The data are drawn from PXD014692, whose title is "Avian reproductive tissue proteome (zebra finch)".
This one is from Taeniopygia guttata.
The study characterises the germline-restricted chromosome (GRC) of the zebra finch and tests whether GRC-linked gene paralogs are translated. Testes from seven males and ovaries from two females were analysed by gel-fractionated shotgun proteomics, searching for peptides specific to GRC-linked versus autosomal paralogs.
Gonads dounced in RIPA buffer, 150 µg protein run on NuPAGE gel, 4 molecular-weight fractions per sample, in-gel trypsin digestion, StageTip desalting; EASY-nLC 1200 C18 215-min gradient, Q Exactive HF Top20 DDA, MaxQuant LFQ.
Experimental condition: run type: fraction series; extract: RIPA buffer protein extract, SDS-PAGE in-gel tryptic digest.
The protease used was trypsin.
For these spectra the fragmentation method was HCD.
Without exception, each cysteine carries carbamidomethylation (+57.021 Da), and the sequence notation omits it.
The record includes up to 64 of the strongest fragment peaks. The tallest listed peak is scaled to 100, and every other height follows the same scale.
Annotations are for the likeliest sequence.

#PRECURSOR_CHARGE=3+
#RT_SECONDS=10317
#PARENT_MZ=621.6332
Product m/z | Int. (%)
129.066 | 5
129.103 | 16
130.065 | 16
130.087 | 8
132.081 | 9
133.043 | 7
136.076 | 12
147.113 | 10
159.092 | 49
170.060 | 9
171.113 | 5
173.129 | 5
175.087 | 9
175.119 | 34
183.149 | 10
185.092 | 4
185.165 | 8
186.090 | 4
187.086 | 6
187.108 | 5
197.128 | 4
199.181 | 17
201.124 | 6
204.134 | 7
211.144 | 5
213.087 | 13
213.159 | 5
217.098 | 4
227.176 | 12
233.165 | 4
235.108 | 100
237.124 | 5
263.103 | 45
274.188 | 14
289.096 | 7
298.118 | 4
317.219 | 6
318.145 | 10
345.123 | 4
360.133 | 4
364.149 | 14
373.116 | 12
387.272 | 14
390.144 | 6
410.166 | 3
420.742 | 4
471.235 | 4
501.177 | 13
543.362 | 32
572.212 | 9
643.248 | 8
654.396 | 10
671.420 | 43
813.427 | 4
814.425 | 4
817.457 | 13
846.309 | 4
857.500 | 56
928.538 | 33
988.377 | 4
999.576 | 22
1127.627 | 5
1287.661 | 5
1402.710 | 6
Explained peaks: 175.119 [y1] | 274.188 [y2] | 387.272 [y3] | 543.362 [y4] | 671.420 [y5] | 857.500 [y6] | 928.538 [y7] | 999.576 [y8] | 1127.627 [y9] | 1287.661 [y10] | 263.103 [b2] | 364.149 [b3] | 654.396 [y5-NH3] | 420.742 [y6-NH3(2+)] | 846.309 [b7-H2O] | 988.377 [b9-H2O] | 235.108 [a2] | 185.092 [internal-PD-CO] | 185.165 [internal-LV-CO] | 213.087 [internal-PD] | 213.159 [internal-LV] | 289.096 [internal-CQ] | 360.133 [internal-CQA] | 373.116 [internal-PDC] | 471.235 [internal-WQK[Formyl]] | 501.177 [internal-PDCQ] | 572.212 [internal-PDCQA] | 643.248 [internal-PDCQAA] | 133.043 [immonium C(cam)] | 159.092 [immonium W]
Interpretation: DFTPDCQAAWQK[Formyl]LVR, strong
Modifications: formylation on K12
Error: -0.2 ppm
Intensity explained: 70%
Backbone bonds with an ion: 12 of 14
Order not fixed by the main ion series: D1-F2, P4-D5